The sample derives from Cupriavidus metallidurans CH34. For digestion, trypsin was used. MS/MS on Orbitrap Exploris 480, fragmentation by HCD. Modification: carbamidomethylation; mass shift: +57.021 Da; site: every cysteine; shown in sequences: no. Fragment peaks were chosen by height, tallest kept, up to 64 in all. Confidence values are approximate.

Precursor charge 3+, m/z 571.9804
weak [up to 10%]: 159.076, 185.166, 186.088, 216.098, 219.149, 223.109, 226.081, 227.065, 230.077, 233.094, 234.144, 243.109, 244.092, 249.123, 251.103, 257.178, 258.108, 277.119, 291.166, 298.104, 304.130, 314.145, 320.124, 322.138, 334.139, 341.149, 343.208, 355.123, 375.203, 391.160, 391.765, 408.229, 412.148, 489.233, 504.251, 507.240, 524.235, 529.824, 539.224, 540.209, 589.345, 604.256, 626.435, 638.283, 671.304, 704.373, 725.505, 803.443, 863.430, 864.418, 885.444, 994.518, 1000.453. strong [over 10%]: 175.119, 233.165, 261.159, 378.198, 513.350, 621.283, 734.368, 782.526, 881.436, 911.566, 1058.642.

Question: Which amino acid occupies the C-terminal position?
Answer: Arginine [R].

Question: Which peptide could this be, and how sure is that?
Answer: QDAGGQVFEGVLPIKR
Chance of being right: 0.99

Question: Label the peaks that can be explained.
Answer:
* 175.119 = y(1)
* 186.088 = AGG internal
* 216.098 = a(2)
* 226.081 = b(2)-H2O
* 227.065 = b(2)-NH3
* 243.109 = GGQ internal
* 244.092 = b(2)
* 257.178 = y(4)^2+
* 298.104 = b(3)-NH3
* 314.145 = AGGQ internal
* 334.139 = FEG internal
* 355.123 = b(4)-NH3
* 375.203 = QVF internal
* 391.765 = y(7)^2+
* 412.148 = b(5)-NH3
* 513.350 = y(4)
* 529.824 = y(9)^2+
* 539.224 = b(6)-H2O
* 540.209 = b(6)-NH3
* 626.435 = y(5)
* 638.283 = b(7)-H2O
* 725.505 = y(6)
* 782.526 = y(7)
* 911.566 = y(8)
* 1058.642 = y(9)
Probably co-isolated: FLFLNESGSK/2 at m/z 571.30, with y(2) 234.144, b(2) 261.159, y(3) 291.166, y(4) 378.198, b(3) 408.229, y(5) 507.240, y(6) 621.283, y(7) 734.368, y(8) 881.436, y(9) 994.518